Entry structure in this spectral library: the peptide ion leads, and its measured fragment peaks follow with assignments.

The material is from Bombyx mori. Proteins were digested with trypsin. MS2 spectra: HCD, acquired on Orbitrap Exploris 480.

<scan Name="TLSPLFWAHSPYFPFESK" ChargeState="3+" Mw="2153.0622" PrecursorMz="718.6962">
<mzs>157.098 159.092 175.119 183.150 185.093 187.144 201.124 211.145 215.139 216.139 217.135 225.099 234.145 245.129 261.160 280.166 296.137 298.177 302.172 334.155 345.178 358.214 363.189 374.172 395.183 417.250 445.247 461.205 507.751 510.259 516.298 544.291 589.301 607.310 610.794 615.331 619.799 629.281 631.326 655.322 702.362 742.364 748.357 752.389 754.378 811.429 813.391 821.413 821.889 839.421 878.433 917.446 918.449 926.454 927.459 970.475 1014.496 1036.470 1101.528 1238.587 1246.606 1309.625 1333.636 1495.711</mzs>
<intensities>6.6 3.3 1.9 8.3 5.5 100.0 2.3 6.7 30.9 3.9 4.1 3.0 14.0 4.6 1.9 4.3 1.7 6.7 5.4 2.1 4.4 4.6 4.0 6.2 1.7 2.0 3.4 2.5 2.1 2.5 1.7 1.8 2.5 26.5 2.0 3.1 2.2 2.8 1.6 1.8 3.4 1.7 2.2 2.9 8.3 2.2 2.0 1.9 5.4 5.4 2.4 2.5 2.6 5.0 7.4 4.5 17.3 1.7 11.0 7.4 2.6 5.8 4.5 3.2</intensities>
<ann>"int(SP-28)" "imm. W" "" "int(PL-28)" "int(SP)" "a2" "int(LS)" "int(PL)" "b2" "" "int(FP-28)" "int(HS)" "y2" "int(FP)" "int(LF)" "int(LSP-18)" "int(AHS)" "int(LSP)" "b3" "int(FW)" "y3-18" "int(PLF)" "y3" "int(PFE)" "int(WAH)" "" "int(SPLF)" "int(PFES)" "y8^2" "y4" "" "int(PLFW)" "y5-18" "y5" "y10-18^2" "int(PLFWA)" "y10^2" "" "" "y11^2" "" "" "y12^2" "int(PLFWAH)" "y6" "" "" "" "y13^2" "" "y14^2" "y7" "y15-17^2" "" "" "y16^2" "y8" "" "y9" "y10" "" "y11" "" "y12"</ann>
</scan>
Reliability: 0.99

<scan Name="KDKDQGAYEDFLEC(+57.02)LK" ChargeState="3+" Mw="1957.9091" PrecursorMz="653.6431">
<mzs>155.082 162.092 171.113 173.092 175.120 181.097 183.150 209.093 226.119 234.124 235.108 237.088 242.151 244.130 249.172 255.098 260.197 261.160 265.120 272.172 273.108 277.167 308.125 310.178 326.135 340.691 344.146 357.252 371.241 379.162 397.173 403.162 415.184 420.229 431.212 439.722 486.266 496.244 514.251 531.258 549.270 583.319 662.358 680.375 722.436 726.334 743.373 793.459 808.902 809.419 839.405 869.516 892.531 906.441 924.453 952.430 963.567 1018.456 1032.576 1034.604 1035.580 1053.494 1065.484 1216.585</mzs>
<intensities>10.0 4.6 5.2 8.4 8.6 5.2 4.5 5.3 13.1 14.9 5.5 9.1 6.4 7.4 12.5 14.5 5.7 10.9 4.7 7.7 7.3 6.9 19.2 8.8 22.4 8.9 27.5 10.8 17.7 5.9 15.6 4.1 42.2 14.3 5.0 8.3 6.9 5.4 17.6 4.9 14.0 5.5 16.0 100.0 5.2 5.0 9.0 46.9 4.6 13.1 4.7 4.4 24.5 4.4 15.8 4.2 16.4 5.9 11.8 11.7 5.6 8.4 4.9 4.8</intensities>
<ann>"" "" "" "" "" "" "" "" "b2-18" "" "" "" "" "b2" "" "" "y2" "" "" "" "" "" "" "" "" "" "" "" "" "" "" "" "" "y3" "" "" "" "" "" "y4-18" "y4" "" "y5" "" "" "" "b7" "" "" "y6" "" "" "" "b8" "y7" "" "" "b9-17" "" "" "" "y8" "" ""</ann>
</scan>
Reliability: 0.99

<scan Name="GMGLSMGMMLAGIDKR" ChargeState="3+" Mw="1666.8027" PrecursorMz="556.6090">
<mzs>157.061 158.093 161.075 169.134 171.113 175.072 175.119 187.145 189.070 191.085 197.129 199.181 201.124 209.056 219.081 227.067 227.176 246.091 249.124 255.145 258.145 273.054 276.102 277.120 290.082 291.065 303.214 312.168 318.076 319.060 320.111 322.188 324.180 330.695 331.186 342.203 442.279 451.233 540.278 546.294 550.300 588.348 593.290 606.344 611.816 612.307 630.328 647.353 655.326 657.286 659.386 660.386 706.375 740.377 770.375 772.472 794.422 807.453 821.400 885.396 903.510 1034.556 1091.575 1309.637</mzs>
<intensities>7.0 3.7 24.2 6.2 5.7 8.6 19.9 4.1 16.4 5.7 5.8 31.8 5.1 5.1 3.2 15.1 8.6 15.8 19.6 5.3 6.7 4.5 8.7 11.9 5.4 18.1 27.4 11.2 13.2 12.2 3.9 17.6 12.3 4.2 3.5 8.0 30.9 6.7 4.7 6.0 8.3 16.6 5.8 3.9 3.2 3.3 3.7 100.0 8.4 7.3 26.4 28.4 3.4 4.5 4.7 18.1 22.7 14.2 25.3 19.6 18.3 6.1 19.2 3.3</intensities>
<ann>"" "y1-17" "a2" "" "" "" "y1" "" "b2" "" "" "" "" "" "" "" "" "b3" "" "" "int(GLS)" "" "int(SMG)" "" "" "" "y2" "" "" "" "int(MGM)" "" "" "" "" "" "" "" "" "y10^2" "" "y5" "" "" "y11^2" "" "" "" "y12^2" "" "y6" "" "" "y14^2" "" "y7" "" "" "" "" "y8" "y9" "y10" "y12"</ann>
</scan>
Reliability: 0.99

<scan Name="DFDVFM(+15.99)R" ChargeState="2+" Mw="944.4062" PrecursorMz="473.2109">
<mzs>101.071 102.055 104.053 110.072 112.087 116.071 120.081 127.087 128.107 129.103 130.065 130.086 136.076 141.103 143.118 147.113 155.082 158.093 159.092 169.134 171.113 172.076 175.088 175.119 183.113 183.149 187.108 190.087 197.129 199.181 201.123 215.102 217.098 227.175 228.136 229.131 235.108 243.135 245.093 246.157 263.103 289.132 295.111 306.159 314.693 359.243 365.157 378.128 405.226 406.624 452.195 469.224 504.294 506.309 529.307 531.325 568.292 619.321 628.379 665.307 666.296 683.320 708.412 717.432</mzs>
<intensities>2.9 2.6 3.8 6.4 2.3 2.6 49.9 2.4 2.7 8.5 5.2 3.8 11.9 2.0 3.2 6.9 2.5 4.8 3.0 2.9 2.4 2.9 13.8 25.4 4.1 2.1 6.7 4.7 2.9 4.2 3.6 4.1 7.4 2.9 2.2 2.5 100.0 2.8 2.6 3.0 15.6 5.3 2.1 8.7 2.2 3.1 2.6 9.8 7.9 1.9 4.2 23.0 9.1 2.6 2.4 2.1 21.8 22.5 6.7 1.9 1.9 43.3 3.9 2.5</intensities>
<ann>"" "" "imm. M" "" "imm. R-17" "" "imm. F" "" "" "" "" "" "" "" "" "" "" "y1-17" "" "" "" "" "" "y1" "" "" "int(DV-28)" "" "" "" "" "int(DV)" "" "" "" "" "a2" "" "b2-18" "" "b2" "" "int(FM(+15.99))" "" "" "" "" "b3" "y3-64" "" "y3-17" "y3" "y4-64" "" "" "" "y4" "y5-64" "" "y5-18" "y5-17" "y5" "" ""</ann>
</scan>
Reliability: 0.98